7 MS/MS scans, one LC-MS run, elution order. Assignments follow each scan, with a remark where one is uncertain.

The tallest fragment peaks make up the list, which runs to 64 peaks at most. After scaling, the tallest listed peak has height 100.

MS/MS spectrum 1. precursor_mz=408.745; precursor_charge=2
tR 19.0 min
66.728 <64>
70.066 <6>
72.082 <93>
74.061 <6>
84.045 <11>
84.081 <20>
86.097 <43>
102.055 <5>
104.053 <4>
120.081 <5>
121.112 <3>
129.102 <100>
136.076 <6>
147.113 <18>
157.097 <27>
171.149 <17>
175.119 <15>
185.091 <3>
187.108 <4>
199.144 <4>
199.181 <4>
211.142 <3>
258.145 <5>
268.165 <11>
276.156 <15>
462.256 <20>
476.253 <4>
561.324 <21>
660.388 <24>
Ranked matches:
* GVVVSVEK | 99%
Molecular formula: C36H65N9O12 | Bonds covered: 5 of 7 | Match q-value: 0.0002 | Neutral mass: 815.475 Da
Peak assignments:
72.08,Imm-V
84.05,Imm-E-H2O
84.08,Imm-K-NH3
102.06,Imm-E
129.10,a2
147.11,y1
157.10,b2
171.15,VV-CO internal
187.11,VS internal
199.14,VV internal
258.15,y2-H2O
276.16,y2
462.26,y4
561.32,y5
660.39,y6

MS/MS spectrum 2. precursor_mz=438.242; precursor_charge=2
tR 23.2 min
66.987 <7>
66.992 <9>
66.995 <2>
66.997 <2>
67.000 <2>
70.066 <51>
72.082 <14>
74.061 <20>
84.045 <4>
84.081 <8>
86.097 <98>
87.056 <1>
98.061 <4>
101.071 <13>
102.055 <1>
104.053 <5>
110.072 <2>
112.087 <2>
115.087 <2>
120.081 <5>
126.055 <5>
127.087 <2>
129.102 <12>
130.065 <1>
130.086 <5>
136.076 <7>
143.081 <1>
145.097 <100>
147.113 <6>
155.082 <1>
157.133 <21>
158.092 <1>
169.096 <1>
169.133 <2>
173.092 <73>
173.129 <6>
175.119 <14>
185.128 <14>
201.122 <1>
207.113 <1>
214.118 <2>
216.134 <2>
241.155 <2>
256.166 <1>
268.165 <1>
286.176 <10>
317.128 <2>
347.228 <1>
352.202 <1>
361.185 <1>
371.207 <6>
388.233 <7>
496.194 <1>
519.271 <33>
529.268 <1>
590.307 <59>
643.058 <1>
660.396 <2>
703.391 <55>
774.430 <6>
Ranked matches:
* TALAMNVR | 99%
Molecular formula: C36H66N12O11S | Bonds covered: 6 of 7 | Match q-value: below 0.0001 | Neutral mass: 874.469 Da
Peak assignments:
72.08,Imm-V
74.06,a1
86.10,Imm-L/I
87.06,Imm-N
104.05,Imm-M
112.09,Imm-R-NH3
145.10,a2
155.08,b2-H2O
157.13,AL-CO internal
158.09,y1-NH3
173.09,b2
175.12,y1
185.13,AL internal
214.12,NV internal
256.17,ALA internal
268.17,b3-H2O
286.18,b3
317.13,AMN internal
352.20,y6^2
371.21,y3-NH3
388.23,y3
519.27,y4
590.31,y5
703.39,y6
774.43,y7

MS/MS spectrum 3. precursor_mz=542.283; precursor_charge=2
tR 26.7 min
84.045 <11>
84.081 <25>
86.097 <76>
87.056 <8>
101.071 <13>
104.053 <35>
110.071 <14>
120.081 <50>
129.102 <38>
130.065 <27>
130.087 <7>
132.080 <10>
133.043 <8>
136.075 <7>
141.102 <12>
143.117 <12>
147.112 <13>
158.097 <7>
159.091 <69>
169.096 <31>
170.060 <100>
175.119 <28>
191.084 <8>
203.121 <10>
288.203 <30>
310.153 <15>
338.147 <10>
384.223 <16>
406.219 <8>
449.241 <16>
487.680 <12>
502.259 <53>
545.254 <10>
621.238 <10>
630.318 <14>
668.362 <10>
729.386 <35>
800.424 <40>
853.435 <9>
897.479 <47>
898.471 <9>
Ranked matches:
* WPAVQPTER | 99%
Molecular formula: C49H74N14O14 | Bonds covered: 6 of 8 | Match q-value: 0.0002 | Neutral mass: 1082.551 Da
Peak assignments:
84.05,Imm-E-H2O
101.07,Imm-Q
159.09,Imm-W
175.12,y1
449.24,y8^2
502.26,y4
630.32,y5
729.39,y6
800.42,y7
897.48,y8

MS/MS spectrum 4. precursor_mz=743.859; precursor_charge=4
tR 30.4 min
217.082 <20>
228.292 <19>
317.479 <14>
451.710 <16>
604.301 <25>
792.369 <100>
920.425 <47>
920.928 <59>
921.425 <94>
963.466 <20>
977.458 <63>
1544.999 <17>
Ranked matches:
* TDANSGDQKVEGRPGAGAELVQGMTEAGAR | 60%
Neutral mass: 2971.407 Da
Peak assignments:
217.08,b2
451.71,y9-H2O^2
604.30,y6
792.37,y8
920.43,y9
920.93,b19^2
921.43,b19^2 isotope
977.46,b20^2

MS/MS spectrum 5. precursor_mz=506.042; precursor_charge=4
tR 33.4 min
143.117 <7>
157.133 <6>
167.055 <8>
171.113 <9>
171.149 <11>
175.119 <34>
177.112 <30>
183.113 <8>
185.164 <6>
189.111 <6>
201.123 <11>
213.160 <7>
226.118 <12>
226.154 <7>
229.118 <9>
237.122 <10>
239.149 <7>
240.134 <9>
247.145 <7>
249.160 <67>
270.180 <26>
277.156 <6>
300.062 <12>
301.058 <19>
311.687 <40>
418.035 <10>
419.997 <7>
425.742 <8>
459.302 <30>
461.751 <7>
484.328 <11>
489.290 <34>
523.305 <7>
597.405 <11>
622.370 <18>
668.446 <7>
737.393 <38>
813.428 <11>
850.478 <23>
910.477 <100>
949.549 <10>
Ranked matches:
* LDKPKYEVVVIDYGVKR | 99%
Molecular formula: C94H153N23O26 | Bonds covered: 8 of 16 | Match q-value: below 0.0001 | Neutral mass: 2020.139 Da
Peak assignments:
175.12,y1
201.12,a2
229.12,b2
311.69,y5^2
425.74,y7^2
459.30,y4
523.31,y13^3
622.37,y5
737.39,y6
850.48,y7
949.55,y8

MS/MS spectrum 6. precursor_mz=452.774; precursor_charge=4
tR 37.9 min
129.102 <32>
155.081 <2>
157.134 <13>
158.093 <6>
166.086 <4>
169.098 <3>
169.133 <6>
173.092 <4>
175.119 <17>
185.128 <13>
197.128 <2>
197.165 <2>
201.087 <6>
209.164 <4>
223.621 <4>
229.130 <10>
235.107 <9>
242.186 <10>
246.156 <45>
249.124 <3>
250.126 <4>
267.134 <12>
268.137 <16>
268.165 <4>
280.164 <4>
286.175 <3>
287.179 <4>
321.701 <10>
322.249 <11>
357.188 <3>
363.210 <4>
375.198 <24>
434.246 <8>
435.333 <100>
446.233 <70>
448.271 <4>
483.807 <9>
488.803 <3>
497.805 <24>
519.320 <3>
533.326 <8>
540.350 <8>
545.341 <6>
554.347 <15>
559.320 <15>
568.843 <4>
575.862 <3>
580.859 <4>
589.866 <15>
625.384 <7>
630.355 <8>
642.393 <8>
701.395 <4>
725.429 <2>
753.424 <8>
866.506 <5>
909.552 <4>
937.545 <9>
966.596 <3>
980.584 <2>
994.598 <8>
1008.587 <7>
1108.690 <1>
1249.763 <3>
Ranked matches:
* LKTVERPAVIAAIAEAR | 99%
Molecular formula: C80H142N24O23 | Bonds covered: 11 of 16 | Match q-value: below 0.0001 | Neutral mass: 1807.067 Da
Peak assignments:
157.13,IA-CO internal
158.09,y1-NH3
169.10,PA internal
173.09,AE-CO internal
175.12,y1
185.13,IA internal
201.09,AE internal
223.62,y4^2
229.13,y2-NH3
242.19,b2
246.16,y2
268.17,PAV internal
280.16,y5^2
286.18,b5^2
357.19,y3-H2O
375.20,y3
446.23,y4
448.27,b8^2
488.80,b9-H2O^2
497.81,b9^2
545.34,b10-H2O^2
554.35,b10^2
559.32,y5
580.86,b11-H2O^2
589.87,b11^2
625.38,b12^2
630.36,y6
701.40,y7
994.60,b9
1249.76,b12

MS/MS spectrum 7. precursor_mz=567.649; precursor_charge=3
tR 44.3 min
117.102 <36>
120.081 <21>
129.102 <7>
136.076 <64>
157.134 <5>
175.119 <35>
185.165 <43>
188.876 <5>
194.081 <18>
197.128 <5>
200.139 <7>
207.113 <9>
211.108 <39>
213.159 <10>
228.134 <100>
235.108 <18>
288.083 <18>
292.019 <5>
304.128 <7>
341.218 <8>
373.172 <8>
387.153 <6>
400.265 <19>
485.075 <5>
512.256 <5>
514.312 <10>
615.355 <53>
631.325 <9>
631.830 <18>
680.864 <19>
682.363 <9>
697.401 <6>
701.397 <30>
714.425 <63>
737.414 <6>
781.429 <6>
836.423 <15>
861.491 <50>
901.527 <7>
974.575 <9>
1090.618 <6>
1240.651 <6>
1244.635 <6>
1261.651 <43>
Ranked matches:
* VQLVGDDLFVTNPKR | 99%
Molecular formula: C76H125N21O23 | Bonds covered: 10 of 14 | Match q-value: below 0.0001 | Neutral mass: 1699.925 Da
Peak assignments:
120.08,Imm-F
175.12,y1
185.17,LV-CO internal
200.14,a2
211.11,b2-NH3
213.16,LV internal
228.13,b2
288.08,GDD internal
341.22,b3
387.15,VGDD internal
400.27,y3
514.31,y4
615.36,y5
631.33,y11^2
680.86,y12^2
697.40,y6-NH3
714.43,y6
737.41,y13^2
861.49,y7
974.58,y8
1244.64,y11-NH3
1261.65,y11

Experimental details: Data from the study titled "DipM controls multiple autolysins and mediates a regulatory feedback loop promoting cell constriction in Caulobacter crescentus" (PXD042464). The origin of the sample is Caulobacter vibrioides. Conditions of this sample: strain: NA1000 derivative; material: cells; extract: anti-FLAG co-immunoprecipitation after formaldehyde crosslinking. Proteins were subjected to digestion with trypsin. Instrument and fragmentation method: Q Exactive Plus, HCD.